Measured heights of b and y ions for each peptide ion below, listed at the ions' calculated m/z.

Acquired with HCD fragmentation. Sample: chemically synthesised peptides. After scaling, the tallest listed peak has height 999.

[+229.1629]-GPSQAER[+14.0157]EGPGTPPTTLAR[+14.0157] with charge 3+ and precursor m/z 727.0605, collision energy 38
189.135 999 y1
260.172 50 y2
287.192 360 b1
336.706 100 y6++
373.256 40 y3
385.232 380 y7++
471.276 110 b3
474.303 40 y4
485.269 110 b7++
549.791 120 b8++
575.351 70 y5
578.301 120 b9++
599.335 250 b4
655.339 90 b11++
670.372 240 b5
672.404 300 y6
690.883 160 y13++
705.862 709 b12++
755.405 40 y14++
769.457 799 y7
790.923 30 y15++
799.415 290 b6
853.439 120 b15++
870.504 70 y8
903.963 190 b16++
927.526 80 y9
946.995 120 y18++
960.505 100 b17++
996.023 80 b18++
1024.579 140 y10
1081.600 230 y11
1210.643 90 y12
1410.718 50 b12

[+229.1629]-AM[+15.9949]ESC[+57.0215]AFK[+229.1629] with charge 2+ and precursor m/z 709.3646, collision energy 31
301.207 919 b1
376.276 999 y1
448.243 240 b2
523.344 470 y2
577.285 150 b3
594.381 430 y3
664.317 100 b4
754.412 440 y4
841.444 909 y5
895.385 300 b6
970.487 480 y6
1042.453 350 b7
1117.522 300 y7

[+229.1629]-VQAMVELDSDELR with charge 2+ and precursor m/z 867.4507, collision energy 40
175.119 869 y1
288.203 999 y2
329.239 799 b1
417.246 879 y3
457.297 749 b2
528.334 659 b3
532.273 60 y4
619.305 969 y5
659.375 649 b4
734.332 90 y6
758.443 310 b5
847.416 170 y7
887.486 330 b6
976.458 70 y8
1000.570 40 b7
1075.527 70 y9
1115.597 90 b8
1206.567 70 y10
1277.604 80 y11
1317.656 50 b10
1405.663 70 y12
1446.698 10 b11
1559.782 10 b12

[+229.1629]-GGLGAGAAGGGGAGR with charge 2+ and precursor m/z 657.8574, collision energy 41
175.119 999 y1
232.140 120 y2
287.192 380 b1
303.178 80 y3
344.213 749 b2
360.199 130 y4
417.220 170 y5
457.297 430 b3
474.242 210 y6
514.319 669 b4
531.263 300 y7
585.356 420 b5
602.300 290 y8
642.377 929 b6
673.338 140 y9
713.414 919 b7
730.359 460 y10
784.451 430 b8
801.396 260 y11
841.473 230 b9
858.418 769 y12
898.494 200 b10
955.516 170 b11
971.502 180 y13
1012.537 280 b12
1028.523 260 y14
1083.574 120 b13

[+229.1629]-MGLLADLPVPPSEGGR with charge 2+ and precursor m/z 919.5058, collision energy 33
175.119 70 y1
289.162 190 y3
361.211 210 b1
418.232 160 b2
505.237 10 y5
531.316 330 b3
602.289 60 y6
644.400 300 b4
699.342 579 y7
715.437 170 b5
798.410 20 y8
830.464 999 b6
895.463 480 y9
943.548 370 b7
1008.547 749 y10
1040.601 90 b8
1123.574 110 y11
1139.670 290 b9
1194.611 130 y12
1307.695 80 y13
1420.779 20 y14
1477.801 50 y15
1663.893 10 b15

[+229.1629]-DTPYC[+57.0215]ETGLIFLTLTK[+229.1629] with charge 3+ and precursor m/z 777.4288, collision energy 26
345.197 40 b1
376.276 519 y1
477.323 999 y2
590.407 450 y3
691.455 470 y4
706.361 70 b4
804.539 180 y5
951.608 340 y6
995.434 50 b6
1064.692 100 y7
1096.482 60 b7
1153.503 260 b8
1266.587 360 b9
1379.671 250 b10
1526.740 50 b11

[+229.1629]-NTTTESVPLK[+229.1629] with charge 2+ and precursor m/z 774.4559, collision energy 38
344.213 210 b1
376.276 539 y1
445.261 110 b2
489.360 60 y2
546.308 120 b3
586.413 999 y3
647.356 100 b4
685.481 90 y4
772.513 70 y5
776.399 200 b5
863.431 470 b6
901.556 40 y6
962.499 220 b7
1002.603 30 y7
1103.651 50 y8
1172.636 30 b9
1204.699 30 y9